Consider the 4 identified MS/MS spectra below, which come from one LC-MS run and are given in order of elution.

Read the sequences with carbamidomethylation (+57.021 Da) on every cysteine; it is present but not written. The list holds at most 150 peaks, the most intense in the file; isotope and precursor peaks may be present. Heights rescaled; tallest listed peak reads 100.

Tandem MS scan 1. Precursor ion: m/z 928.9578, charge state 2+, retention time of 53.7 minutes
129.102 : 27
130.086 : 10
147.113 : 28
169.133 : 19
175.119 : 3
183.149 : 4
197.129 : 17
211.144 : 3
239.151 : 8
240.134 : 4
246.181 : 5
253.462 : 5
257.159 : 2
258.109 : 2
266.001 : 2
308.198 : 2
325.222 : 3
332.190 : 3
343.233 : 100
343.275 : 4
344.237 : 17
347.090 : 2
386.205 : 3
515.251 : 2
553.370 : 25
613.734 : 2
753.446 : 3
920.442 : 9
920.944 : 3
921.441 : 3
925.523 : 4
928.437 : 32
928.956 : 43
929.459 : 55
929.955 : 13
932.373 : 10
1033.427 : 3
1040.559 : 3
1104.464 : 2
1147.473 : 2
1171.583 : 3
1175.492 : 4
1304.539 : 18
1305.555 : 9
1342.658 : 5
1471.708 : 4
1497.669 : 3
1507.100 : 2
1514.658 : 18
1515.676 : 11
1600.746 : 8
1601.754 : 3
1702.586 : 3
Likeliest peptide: KQEEGNMDTAAEPIPVK (secure, 99%)
Mods: none | Monoisotopic mass: 1855.8986 Da | Backbone bonds with an ion: 13 of 16 | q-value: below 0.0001 | Measured neutral mass: 1855.901 Da
Fragment annotation: y3 (343.233); precursor^2+i (929.459); precursor^2 (928.956); y1 (147.113); y1-H2O (129.102); y5 (553.370); internal PV-CO (169.133); b14 (1514.658); b12 (1304.539); y3+i (344.237); internal PV (197.129); precursor^2+2i (929.955); y1-NH3 (130.086); b8 (932.373); precursor-NH3^2 (920.442); b2-H2O (239.151); y15 (1600.746); y2 (246.181); y13 (1342.658); y9 (925.523); y14 (1471.708); internal PI-CO (183.149); b11 (1175.492); b2-NH3 (240.134); y11 (1171.583); y10 (1040.559); y3-H2O (325.222); b3 (386.205); y15+i (1601.754); b9 (1033.427); b14-NH3 (1497.669); y7 (753.446); internal PI (211.144); precursor-NH3^2+2i (921.441); precursor-NH3^2+i (920.944); internal QE (258.109); b2 (257.159); b10 (1104.464); b4 (515.251); internal PIP (308.198)

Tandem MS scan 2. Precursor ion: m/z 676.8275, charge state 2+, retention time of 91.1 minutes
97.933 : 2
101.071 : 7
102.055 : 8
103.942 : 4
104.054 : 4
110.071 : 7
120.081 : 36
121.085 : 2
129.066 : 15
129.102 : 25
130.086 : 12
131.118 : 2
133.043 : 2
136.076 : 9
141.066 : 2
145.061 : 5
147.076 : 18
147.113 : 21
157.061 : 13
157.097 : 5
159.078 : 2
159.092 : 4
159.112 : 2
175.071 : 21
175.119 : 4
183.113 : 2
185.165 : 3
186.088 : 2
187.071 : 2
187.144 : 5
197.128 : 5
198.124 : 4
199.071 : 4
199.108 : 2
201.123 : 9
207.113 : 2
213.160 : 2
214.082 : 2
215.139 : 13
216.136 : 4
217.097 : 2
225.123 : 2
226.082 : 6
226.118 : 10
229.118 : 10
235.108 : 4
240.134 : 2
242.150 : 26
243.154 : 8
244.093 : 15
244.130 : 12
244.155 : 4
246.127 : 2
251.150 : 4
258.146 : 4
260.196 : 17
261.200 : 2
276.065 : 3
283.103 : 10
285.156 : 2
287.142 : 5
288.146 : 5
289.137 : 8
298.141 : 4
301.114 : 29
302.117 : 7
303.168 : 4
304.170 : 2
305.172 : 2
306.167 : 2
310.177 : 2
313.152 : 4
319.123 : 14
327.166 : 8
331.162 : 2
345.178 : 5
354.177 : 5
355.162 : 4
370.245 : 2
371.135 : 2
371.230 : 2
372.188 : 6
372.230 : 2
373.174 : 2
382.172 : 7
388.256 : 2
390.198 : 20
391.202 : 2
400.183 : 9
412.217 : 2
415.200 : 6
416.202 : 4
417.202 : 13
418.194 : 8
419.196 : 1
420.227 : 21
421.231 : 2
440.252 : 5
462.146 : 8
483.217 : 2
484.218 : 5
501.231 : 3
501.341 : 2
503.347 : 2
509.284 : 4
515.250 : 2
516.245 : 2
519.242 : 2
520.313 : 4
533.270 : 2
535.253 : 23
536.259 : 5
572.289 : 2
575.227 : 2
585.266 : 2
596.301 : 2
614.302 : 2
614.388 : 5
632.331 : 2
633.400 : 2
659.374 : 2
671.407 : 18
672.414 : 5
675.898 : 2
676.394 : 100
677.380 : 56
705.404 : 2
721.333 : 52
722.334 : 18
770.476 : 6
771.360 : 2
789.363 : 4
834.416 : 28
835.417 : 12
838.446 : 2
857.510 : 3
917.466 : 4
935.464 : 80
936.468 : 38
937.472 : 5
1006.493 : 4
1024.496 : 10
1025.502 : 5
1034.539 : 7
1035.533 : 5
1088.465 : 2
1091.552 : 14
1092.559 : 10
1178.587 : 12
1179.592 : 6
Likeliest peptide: SSSGVTLWDCIK (secure, 99%)
Mods: only the fixed ones | Monoisotopic mass: 1351.6442 Da | Backbone bonds with an ion: 10 of 11 | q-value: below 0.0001 | Measured neutral mass: 1351.640 Da
Fragment annotation: y7 (935.464); y5 (721.333); y7+i (936.468); b4-H2O (301.114); y6 (834.416); y1-H2O (129.102); y4 (535.253); b2 (175.071); y1 (147.113); y3 (420.227); a5 (390.198); a2 (147.076); y5+i (722.334); y2 (260.196); b3-H2O (244.093); b4 (319.123); y9 (1091.552); internal TL (215.139); b2-H2O (157.061); internal SGV (244.130); y10 (1178.587); y1-NH3 (130.086); y6+i (835.417); internal SGV-H2O (226.118); y9+i (1092.559); internal VT (201.123); b5-H2O (400.183); b5 (418.194); internal WDC (462.146); y8 (1034.539); b4-H2O+i (302.117); y10+i (1179.592); internal LWD (415.200); y7+2i (937.472); internal TL-H2O (197.128); internal GV (157.097); internal SG (145.061); y4+i (536.259); y8+i (1035.533); internal TL-CO (187.144); internal SGVT (345.178); internal GVT (258.146); imm(W) (159.092); b6-H2O (501.231); internal DC (276.065); y3+i (421.231); internal SSGV (331.162); imm(C(cam)) (133.043); y2+i (261.200); internal TLWD (516.245); a5+i (391.202); internal GVT-H2O (240.134); internal VT-H2O (183.113); internal LWDC (575.227); internal GVTL (371.230); b6 (519.242); b5+i (419.196)

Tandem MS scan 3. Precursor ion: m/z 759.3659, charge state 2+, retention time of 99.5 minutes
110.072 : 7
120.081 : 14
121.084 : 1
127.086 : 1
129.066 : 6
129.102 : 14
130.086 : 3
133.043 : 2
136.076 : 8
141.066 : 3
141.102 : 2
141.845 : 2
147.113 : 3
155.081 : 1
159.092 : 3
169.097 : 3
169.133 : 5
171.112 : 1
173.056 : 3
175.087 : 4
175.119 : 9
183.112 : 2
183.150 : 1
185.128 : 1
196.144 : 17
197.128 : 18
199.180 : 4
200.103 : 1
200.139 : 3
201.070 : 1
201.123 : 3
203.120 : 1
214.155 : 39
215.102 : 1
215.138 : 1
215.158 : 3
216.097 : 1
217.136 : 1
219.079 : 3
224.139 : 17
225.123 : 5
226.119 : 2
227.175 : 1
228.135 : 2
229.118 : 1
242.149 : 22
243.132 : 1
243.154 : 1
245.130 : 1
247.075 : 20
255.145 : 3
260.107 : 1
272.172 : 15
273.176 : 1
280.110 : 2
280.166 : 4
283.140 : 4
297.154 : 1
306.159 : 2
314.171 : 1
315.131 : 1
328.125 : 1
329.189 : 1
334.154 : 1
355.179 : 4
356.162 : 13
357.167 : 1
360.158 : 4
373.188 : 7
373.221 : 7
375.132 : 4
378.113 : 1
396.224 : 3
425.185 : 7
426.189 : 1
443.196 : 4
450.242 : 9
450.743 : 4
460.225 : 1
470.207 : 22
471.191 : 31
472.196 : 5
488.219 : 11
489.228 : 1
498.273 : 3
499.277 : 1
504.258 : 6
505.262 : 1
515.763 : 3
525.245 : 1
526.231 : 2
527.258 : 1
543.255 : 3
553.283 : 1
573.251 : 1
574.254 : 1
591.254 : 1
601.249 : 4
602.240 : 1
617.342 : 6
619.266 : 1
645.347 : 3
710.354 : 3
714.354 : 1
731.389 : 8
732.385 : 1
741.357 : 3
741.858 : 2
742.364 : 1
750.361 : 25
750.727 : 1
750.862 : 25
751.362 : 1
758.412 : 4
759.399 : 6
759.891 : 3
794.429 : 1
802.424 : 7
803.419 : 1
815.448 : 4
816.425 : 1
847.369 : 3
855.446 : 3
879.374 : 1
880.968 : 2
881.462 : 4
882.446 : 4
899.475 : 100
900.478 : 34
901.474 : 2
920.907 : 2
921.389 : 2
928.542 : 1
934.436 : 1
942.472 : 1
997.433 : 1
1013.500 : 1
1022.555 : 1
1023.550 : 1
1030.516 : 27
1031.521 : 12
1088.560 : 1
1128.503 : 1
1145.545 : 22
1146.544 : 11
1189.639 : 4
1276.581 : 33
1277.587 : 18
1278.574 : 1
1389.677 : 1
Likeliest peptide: QLMDMPANLMTPR (secure, 99%)
Mods: none | Monoisotopic mass: 1516.7200 Da | Backbone bonds with an ion: 12 of 12 | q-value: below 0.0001 | Measured neutral mass: 1516.717 Da
Fragment annotation: y8 (899.475); a2 (214.155); y8+i (900.478); y11 (1276.581); b4-NH3 (471.191); y9 (1030.516); precursor-NH3^2 (750.862); precursor-H2O^2 (750.361); b4-H2O (470.207); y10 (1145.545); b2 (242.149); internal MD (247.075); y11+i (1277.587); b2-H2O (224.139); y2 (272.172); b3-NH3 (356.162); y9+i (1031.521); b4 (488.219); y10+i (1146.544); y1 (175.119); y8^2 (450.242); y6 (731.389); y3 (373.221); b3 (373.188); y7 (802.424); y4 (504.258); y5 (617.342); b4-NH3+i (472.196); b2-NH3 (225.123); b5-H2O (601.249); y8^2+i (450.743); b3-H2O (355.179); internal LMD (360.158); internal PAN (283.140); y8-H2O (881.462); y8-NH3 (882.446); a2+i (215.158); internal MD-CO (219.079); y2-NH3 (255.145); internal NL-CO (200.139); internal PA (169.097); y9^2 (515.763); internal PANL (396.224); internal NL (228.135); y8+2i (901.474); internal PA-CO (141.102); b3-NH3+i (357.167); internal LM (245.130); internal LM-CO (217.136); y2+i (273.176); b10-NH3 (1128.503); y9-NH3 (1013.500); precursor-NH3^2+i (751.362); b5 (619.266); y12 (1389.677); b2+i (243.154); y6-NH3 (714.354); y4+i (505.262); internal MDM (378.113); a4 (460.225)

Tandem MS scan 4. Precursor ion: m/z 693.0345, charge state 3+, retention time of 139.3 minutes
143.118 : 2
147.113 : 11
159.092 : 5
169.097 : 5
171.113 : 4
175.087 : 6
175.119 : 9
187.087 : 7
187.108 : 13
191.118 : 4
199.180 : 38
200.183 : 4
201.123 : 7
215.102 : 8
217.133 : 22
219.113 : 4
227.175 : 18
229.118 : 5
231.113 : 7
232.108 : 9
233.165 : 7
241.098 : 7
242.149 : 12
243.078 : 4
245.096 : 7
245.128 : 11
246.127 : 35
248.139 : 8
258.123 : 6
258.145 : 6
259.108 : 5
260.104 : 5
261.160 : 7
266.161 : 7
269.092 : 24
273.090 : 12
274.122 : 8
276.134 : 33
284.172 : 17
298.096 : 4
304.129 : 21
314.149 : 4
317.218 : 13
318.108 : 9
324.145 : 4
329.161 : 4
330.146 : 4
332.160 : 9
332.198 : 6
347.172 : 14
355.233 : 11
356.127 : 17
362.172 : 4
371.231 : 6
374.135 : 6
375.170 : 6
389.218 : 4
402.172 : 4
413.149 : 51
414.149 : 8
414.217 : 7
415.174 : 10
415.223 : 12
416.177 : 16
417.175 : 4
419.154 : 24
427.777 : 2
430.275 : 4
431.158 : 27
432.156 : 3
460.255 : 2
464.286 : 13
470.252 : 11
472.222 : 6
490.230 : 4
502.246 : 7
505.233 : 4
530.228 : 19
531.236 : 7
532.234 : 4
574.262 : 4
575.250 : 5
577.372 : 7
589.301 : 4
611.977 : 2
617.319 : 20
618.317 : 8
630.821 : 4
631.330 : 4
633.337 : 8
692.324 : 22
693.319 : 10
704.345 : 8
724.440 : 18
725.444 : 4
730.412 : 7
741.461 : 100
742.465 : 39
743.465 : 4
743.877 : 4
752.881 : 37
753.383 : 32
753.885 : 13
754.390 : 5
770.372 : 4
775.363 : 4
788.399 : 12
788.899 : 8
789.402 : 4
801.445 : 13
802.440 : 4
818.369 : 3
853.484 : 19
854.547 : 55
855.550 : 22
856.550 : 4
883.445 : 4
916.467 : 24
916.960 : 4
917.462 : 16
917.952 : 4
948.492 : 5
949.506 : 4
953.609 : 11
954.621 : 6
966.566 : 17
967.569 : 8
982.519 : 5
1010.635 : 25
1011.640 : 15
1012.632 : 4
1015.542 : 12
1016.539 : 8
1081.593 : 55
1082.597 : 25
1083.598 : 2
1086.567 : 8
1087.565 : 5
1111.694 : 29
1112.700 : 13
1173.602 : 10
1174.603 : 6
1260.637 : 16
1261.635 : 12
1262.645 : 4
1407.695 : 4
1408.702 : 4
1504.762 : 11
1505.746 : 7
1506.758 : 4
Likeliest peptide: ILQFAPFSSAVDAIFWHK (secure, 99%)
Mods: none | Monoisotopic mass: 2076.0833 Da | Backbone bonds with an ion: 17 of 17 | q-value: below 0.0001 | Measured neutral mass: 2076.082 Da
Fragment annotation: a2 (199.180); y13^2 (752.881); y13^2+i (753.383); y7 (916.467); y4 (617.319); b2 (227.175); y2 (284.172); y11 (1260.637); internal QFA (347.172); y13^2+2i (753.885); y6 (801.445); y8 (1015.542); y11+i (1261.635); y14^2 (788.399); y13 (1504.762); b3 (355.233); y1 (147.113); y3 (470.252); y10 (1173.602); internal PFS (332.160); y8+i (1016.539); y14^2+i (788.899); y4+i (618.317); y9 (1086.567); y2-H2O (266.161); y5 (730.412); internal AIF (332.198); internal SAV (258.145); y10+i (1174.603); y17^2 (982.519); y9+i (1087.565); imm(W) (159.092); y13^2+3i (754.390); y13-H2O^2 (743.877); internal LQF (389.218); y12 (1407.695); y11^2 (630.821); y12+i (1408.702); a2+i (200.183); y14^2+2i (789.402); internal PFSSAV (589.301); internal PFSSA (490.230); internal PFS-H2O (314.149); y11+2i (1262.645); internal LQFA (460.255)

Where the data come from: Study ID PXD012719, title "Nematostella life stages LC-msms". The sample analysed here came from Nematostella vectensis. Enzyme used for proteolysis: trypsin. The fragmentation method was HCD, and the measurements were made on Q Exactive.